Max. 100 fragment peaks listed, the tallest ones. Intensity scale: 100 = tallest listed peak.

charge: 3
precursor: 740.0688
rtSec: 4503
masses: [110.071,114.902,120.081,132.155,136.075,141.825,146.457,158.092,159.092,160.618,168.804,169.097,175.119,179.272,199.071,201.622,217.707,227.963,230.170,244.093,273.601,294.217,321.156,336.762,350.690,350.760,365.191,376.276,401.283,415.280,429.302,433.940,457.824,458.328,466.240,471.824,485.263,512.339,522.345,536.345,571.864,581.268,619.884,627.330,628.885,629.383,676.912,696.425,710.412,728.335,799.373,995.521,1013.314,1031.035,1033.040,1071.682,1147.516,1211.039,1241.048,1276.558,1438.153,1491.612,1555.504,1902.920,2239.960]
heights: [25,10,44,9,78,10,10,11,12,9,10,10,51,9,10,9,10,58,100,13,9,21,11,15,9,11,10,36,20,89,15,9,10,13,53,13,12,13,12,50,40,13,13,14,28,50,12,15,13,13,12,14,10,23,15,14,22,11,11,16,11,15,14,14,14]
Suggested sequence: [TMT6plex]-K[TMT6plex]LEIEANYAFDQYR, 99%
Mods: a TMT 6/10/11-plex tag on the N-terminus and a TMT 6/10/11-plex tag on K1 | Bond coverage: 12 of 13 | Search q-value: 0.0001 | From protein: F-actin-capping protein subunit beta (cpb, P48603) | Position in protein: 95-108 | Measured neutral mass: 2217.185 Da | Residues the ladder does not order: Q12-Y13
Peak assignments:
175.119 y1 +R
466.240 y3 +QY
581.268 y4 +D
728.335 y5 +F
799.373 y6 +A
1147.516 y9 +ANY
1276.558 y10 +E
294.217 b1 2+ +[TMT6plex]-K[TMT6plex]
350.760 b2 2+ +L
415.280 b3 2+ +E
471.824 b4 2+ +I
1071.682 b5 +E
536.345 b5 2+
571.864 b6 2+ +A
628.885 b7 2+ +N
710.412 b8 2+ +Y
158.092 y1-NH3
321.156 y2-NH3
619.884 b7-H2O 2+
244.093 internal-DQ
485.263 internal-LEIE
120.081 immonium F
136.075 immonium Y
230.170 intact tag

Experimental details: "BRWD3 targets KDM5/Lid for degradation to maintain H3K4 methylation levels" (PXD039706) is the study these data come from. The material is from Drosophila melanogaster. 18-24 h embryos lysed in NP40 buffer; anti-HA magnetic bead IP; methanol/chloroform precipitation, trypsin digestion, TMT10plex labelling, pooled; MudPIT (C18/SCX) nanoLC-MS/MS with data-dependent HCD on Orbitrap. Proteolytic enzyme: trypsin. Recorded with HCD fragmentation (instrument: Orbitrap Fusion).